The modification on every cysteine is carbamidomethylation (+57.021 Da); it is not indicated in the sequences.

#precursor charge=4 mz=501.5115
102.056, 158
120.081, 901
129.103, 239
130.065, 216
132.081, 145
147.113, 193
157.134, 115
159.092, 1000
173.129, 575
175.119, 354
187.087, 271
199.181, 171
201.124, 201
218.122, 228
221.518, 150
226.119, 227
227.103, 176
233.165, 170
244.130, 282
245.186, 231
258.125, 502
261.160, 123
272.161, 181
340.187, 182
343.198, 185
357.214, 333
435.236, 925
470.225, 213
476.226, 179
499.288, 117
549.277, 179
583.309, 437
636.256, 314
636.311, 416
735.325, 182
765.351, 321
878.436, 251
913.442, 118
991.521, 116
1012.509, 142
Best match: KDPELWGSVLLESNPYR
ID confidence: 0.99
Mods: none
Molecular formula: C91H139N23O28
Backbone bonds with an ion: 11 of 16
Protein: Clathrin heavy chain 1 (CLTC, Q00610)
Location: 951-967
Measured neutral mass: 2002.017 Da
Fragment annotation:
102.06 immonium E
159.09 immonium W
175.12 y1
218.12 y3(2+)
226.12 b2-18
227.10 b2-17
244.13 b2
340.19 int. PEL
357.21 int. GSVL
435.24 y3
470.23 b4
549.28 y4
583.31 b5
636.31 y5
765.35 y6
878.44 y7
913.44 b8
991.52 y8
1012.51 b9

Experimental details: The sample was obtained from Homo sapiens. Recorded for this sample: material: kidney tissue; method: LC-MS/MS, Q Exactive HF. Digestion: trypsin. These are HCD spectra.